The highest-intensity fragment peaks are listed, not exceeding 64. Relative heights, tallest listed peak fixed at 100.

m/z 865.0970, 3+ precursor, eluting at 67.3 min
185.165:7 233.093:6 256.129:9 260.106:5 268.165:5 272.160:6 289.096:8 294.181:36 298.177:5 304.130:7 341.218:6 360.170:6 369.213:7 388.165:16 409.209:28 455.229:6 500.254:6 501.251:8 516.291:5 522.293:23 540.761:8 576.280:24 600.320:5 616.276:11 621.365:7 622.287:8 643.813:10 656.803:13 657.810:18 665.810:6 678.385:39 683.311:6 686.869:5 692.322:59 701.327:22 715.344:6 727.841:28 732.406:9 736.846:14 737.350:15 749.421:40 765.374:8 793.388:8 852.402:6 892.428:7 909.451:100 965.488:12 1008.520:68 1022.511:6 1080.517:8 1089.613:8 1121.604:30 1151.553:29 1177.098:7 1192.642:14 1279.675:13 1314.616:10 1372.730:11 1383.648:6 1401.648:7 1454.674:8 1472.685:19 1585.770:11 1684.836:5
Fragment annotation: y2 = 294.181; y3 = 409.209; y4 = 522.293; y5 = 621.365; y6 = 678.385; y7 = 749.421; y8 = 909.451; y8^2 = 455.229; y9 = 1008.520; y10 = 1121.604; y11 = 1192.642; y12 = 1279.675; b3 = 256.129; b4 = 369.213; b5 = 500.254; b8 = 765.374; b9 = 852.402; b10 = 965.488; b11 = 1022.511; b12 = 1151.553; b12^2 = 576.280; b13 = 1314.616; b13^2 = 657.810; b14 = 1401.648; b14^2 = 701.327; b15 = 1472.685; b15^2 = 736.846; b16 = 1585.770; b16^2 = 793.388; b17 = 1684.836; y8-NH3 = 892.428; b14-H2O = 1383.648; b14-H2O^2 = 692.322; b15-H2O = 1454.674; b15-H2O^2 = 727.841; a4 = 341.218; internal VC(cam) = 260.106; internal SAL = 272.160; internal C(cam)AG = 289.096; internal PSL = 298.177; internal VC(cam)AG = 388.165; b15^2 M+1 = 737.350
Rank 1: APSLMAGHSLGEYSALVC(cam)AGVIDFK (confidence 99%)
Formula: C115H181N29O35S2
Calculated monoisotopic mass: 2592.2716 Da
Error: -0.9 ppm
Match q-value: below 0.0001
From protein: Malonyl CoA-acyl carrier protein transacylase (fabD, A0A6L9JHP6)
Position in protein: 84-108
Protein's organism: Photorhabdus laumondii
Observed mass: 2592.269 Da

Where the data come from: In terms of species, the sample is from Photorhabdus laumondii. The digesting enzyme was trypsin. For these measurements the instrument was Q Exactive.